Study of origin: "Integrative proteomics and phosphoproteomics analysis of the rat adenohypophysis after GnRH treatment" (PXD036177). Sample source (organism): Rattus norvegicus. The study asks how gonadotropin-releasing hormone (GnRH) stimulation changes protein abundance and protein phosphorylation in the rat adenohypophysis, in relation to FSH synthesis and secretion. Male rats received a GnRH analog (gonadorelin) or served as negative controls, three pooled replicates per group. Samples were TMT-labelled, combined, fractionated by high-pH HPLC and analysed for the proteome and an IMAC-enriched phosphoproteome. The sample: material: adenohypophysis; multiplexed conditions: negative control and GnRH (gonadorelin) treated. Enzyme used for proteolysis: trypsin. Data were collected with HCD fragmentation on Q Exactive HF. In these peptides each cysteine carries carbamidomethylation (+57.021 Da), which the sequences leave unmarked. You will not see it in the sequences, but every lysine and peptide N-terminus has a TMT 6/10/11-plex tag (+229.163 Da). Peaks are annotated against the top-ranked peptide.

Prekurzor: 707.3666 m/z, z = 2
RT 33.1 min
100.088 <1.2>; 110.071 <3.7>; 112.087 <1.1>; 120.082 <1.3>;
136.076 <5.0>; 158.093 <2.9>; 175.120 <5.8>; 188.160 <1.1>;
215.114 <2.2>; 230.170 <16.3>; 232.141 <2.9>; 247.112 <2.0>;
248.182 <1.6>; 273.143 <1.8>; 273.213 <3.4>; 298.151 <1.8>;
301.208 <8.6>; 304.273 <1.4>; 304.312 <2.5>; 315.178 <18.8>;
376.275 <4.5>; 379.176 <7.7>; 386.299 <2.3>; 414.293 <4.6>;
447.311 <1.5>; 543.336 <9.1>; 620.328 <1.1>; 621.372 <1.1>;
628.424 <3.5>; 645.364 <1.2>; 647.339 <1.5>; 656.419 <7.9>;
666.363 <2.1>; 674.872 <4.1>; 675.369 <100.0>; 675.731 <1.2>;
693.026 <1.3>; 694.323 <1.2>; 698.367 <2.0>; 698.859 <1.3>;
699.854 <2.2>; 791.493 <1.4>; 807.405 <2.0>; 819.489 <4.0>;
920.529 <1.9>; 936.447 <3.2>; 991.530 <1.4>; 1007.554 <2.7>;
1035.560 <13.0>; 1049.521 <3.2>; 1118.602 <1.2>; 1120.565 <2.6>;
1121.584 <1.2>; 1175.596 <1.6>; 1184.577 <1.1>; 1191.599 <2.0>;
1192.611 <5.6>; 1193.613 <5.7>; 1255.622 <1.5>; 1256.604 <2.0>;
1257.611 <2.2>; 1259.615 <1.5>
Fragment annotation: imm R-NH3 = 112.087, imm Y = 136.076, y1-NH3 = 158.093, y1 = 175.120, y2-NH3 = 215.114, intact tag = 230.170, y2 = 232.141, a1 = 273.213, b1 = 301.208, y3-CH4SO = 315.178, y3 = 379.176, a2 = 386.299, b2 = 414.293, b3 = 543.336, a4 = 628.424, b4 = 656.419, prec-CH4SO(2+) = 675.369, prec-H2O(2+) = 698.367, prec-NH3(2+) = 698.859, a5 = 791.493, y7-CH4SO = 807.405, b5 = 819.489, b6 = 920.529, y8-CH4SO = 936.447, b7 = 1035.560, b8-CH4SO = 1118.602
Suggested sequence: AIEIYTDM(+15.99)GR [0.99]
Mods: oxidation on M8
Molecular formula: C58[13C]4H101N14[15N]O20S
Calculated monoisotopic mass: 1412.7173 Da
Backbone bonds with an ion: 9 of 9
Protein: Alpha-soluble NSF attachment protein (Napa, P54921)
Residues: 107-116
Observed mass: 1412.719 Da
Residues the ladder does not order: none